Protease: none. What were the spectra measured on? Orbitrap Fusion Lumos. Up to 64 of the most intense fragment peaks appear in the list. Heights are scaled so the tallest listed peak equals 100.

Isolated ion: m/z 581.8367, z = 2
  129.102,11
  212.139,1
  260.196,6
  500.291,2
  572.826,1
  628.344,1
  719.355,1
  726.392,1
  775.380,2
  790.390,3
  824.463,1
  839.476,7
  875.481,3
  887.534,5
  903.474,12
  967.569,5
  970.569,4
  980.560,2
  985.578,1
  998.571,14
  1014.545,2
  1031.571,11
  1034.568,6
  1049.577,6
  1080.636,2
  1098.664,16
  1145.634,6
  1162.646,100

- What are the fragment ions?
  212.14 b2-CH4SO
260.20 y2
572.83 precursor-H2O^2
719.36 b5
726.39 b6-CH4SO
790.39 b6
839.48 b7-CH4SO
875.48 a7
887.53 y7
903.47 b7
967.57 b8-CH4SO
970.57 y8-CH4SO
1014.55 b8-NH3
1031.57 b8
1034.57 y8

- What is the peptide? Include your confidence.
  KM(+15.99)WEKAIKL
Confidence: 99%

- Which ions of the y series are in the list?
  y2, y7 and y8.

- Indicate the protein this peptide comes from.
  Dedicator of cytokinesis protein 5 (DOCK5, Q9H7D0, Homo sapiens), residues 1312 to 1320.

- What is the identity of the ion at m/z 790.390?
  You are looking at b6 at m/z 790.390, which corresponds to the first 6 residues (KMWEKA), charge 1+.